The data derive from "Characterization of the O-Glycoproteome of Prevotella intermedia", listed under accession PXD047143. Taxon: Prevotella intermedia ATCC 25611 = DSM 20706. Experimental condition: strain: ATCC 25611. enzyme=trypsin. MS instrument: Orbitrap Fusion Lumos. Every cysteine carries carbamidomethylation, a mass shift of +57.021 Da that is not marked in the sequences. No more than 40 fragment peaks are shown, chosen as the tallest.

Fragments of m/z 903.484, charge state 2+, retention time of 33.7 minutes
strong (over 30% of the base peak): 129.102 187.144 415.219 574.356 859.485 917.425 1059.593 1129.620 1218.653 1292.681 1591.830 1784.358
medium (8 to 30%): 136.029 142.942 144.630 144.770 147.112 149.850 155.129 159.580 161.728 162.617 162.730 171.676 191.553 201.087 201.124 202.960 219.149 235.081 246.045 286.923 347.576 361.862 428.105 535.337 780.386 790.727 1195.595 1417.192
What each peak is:
147.112,y1 +K
574.356,y5
859.485,y8 +GEV
1129.620,y11 +AAQ
1292.681,y12 +Y
1591.830,y15 +AEV
415.219,b4
129.102,y1-H2O
187.144,a2
Leading candidate: TIAEVYAAQGEVDKALK
Probability: 90%
Modified residues: none; Elemental formula: C80H132N20O27; Explained intensity: 39%; Precursor neutral mass: 1804.953 Da